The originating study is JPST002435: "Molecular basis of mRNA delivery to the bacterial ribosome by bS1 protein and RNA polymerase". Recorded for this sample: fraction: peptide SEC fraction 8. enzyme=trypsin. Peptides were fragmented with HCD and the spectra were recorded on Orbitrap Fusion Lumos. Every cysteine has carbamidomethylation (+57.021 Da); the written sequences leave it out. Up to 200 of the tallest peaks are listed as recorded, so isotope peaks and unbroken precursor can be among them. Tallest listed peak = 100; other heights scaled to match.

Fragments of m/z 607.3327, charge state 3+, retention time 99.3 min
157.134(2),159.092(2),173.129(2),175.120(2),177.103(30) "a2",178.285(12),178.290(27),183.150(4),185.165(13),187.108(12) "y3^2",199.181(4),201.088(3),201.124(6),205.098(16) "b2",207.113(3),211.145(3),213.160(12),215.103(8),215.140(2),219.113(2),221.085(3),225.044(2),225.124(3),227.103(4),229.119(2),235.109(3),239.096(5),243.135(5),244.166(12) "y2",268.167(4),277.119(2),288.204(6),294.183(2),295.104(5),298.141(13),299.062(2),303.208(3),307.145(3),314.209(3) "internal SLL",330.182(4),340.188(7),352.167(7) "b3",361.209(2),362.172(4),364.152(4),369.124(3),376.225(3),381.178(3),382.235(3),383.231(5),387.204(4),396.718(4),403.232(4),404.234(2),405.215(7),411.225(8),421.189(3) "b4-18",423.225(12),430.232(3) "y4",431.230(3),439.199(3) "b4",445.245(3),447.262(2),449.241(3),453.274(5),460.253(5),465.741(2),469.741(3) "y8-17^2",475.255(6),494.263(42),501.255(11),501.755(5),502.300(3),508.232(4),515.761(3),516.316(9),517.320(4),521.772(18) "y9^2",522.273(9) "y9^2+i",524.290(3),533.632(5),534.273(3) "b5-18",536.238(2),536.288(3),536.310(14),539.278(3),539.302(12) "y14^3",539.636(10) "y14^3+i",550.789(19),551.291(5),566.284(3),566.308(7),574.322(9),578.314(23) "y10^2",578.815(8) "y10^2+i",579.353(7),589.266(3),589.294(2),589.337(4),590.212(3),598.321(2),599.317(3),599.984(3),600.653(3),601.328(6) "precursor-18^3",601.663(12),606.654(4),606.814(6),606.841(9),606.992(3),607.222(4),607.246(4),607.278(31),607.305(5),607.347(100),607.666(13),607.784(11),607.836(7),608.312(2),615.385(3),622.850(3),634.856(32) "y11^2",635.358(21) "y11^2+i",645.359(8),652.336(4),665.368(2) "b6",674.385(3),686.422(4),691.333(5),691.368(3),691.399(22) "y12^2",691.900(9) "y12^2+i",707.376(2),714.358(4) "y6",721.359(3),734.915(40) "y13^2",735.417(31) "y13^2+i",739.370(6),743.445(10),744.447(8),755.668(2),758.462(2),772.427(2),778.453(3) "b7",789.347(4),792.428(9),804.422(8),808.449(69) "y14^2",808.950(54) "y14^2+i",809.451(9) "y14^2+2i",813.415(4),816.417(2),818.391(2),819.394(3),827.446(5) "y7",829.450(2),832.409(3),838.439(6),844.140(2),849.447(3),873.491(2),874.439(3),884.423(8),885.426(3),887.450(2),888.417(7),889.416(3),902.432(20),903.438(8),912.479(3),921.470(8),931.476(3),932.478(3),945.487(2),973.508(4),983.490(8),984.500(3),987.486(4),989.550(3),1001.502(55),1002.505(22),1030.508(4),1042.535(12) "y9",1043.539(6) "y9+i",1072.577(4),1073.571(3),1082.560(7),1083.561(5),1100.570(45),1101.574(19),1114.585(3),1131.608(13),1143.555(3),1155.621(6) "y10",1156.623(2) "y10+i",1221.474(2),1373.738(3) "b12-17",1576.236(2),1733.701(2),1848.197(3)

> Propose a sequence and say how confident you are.
1. GFFSLLLSQLFHGEPK	near certain, 99%